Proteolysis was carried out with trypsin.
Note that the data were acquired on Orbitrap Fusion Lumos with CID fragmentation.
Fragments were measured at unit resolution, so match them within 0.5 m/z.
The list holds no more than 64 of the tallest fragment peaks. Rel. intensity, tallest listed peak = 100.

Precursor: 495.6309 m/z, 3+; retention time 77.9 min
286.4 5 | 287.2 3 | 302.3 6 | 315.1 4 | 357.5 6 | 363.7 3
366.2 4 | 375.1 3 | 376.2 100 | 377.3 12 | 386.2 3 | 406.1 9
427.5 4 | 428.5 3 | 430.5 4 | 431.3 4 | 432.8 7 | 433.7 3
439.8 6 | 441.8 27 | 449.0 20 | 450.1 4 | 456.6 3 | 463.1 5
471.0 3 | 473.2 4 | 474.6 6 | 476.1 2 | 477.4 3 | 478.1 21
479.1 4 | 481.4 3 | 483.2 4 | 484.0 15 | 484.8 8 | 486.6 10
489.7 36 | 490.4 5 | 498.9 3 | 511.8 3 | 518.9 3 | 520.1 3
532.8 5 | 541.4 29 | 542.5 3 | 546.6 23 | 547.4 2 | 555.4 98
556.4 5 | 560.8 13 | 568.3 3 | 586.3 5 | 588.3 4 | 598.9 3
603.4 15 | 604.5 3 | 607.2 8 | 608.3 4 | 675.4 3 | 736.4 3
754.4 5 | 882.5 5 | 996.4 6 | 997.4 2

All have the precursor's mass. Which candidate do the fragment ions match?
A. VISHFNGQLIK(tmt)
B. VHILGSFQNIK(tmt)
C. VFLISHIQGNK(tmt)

B
Number of matched b and y ions: 7 for A, 18 for B and 9 for C.

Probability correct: 99%
Peaks accounted for:
ion	m/z
y1+	376.2
y3+	603.4
y5++	439.8
y7++	511.8
y8++	568.3
b7+	754.4
b8+	882.5
b8++	441.8
b9+	996.4
b9++	498.9
b10++	555.4
b7-H2O+	736.4
b10-H2O++ or b10-NH3++	546.6
precursor-H2O+++	489.7
y1+ isotope	377.3
y3+ isotope	604.5
b9+ isotope	997.4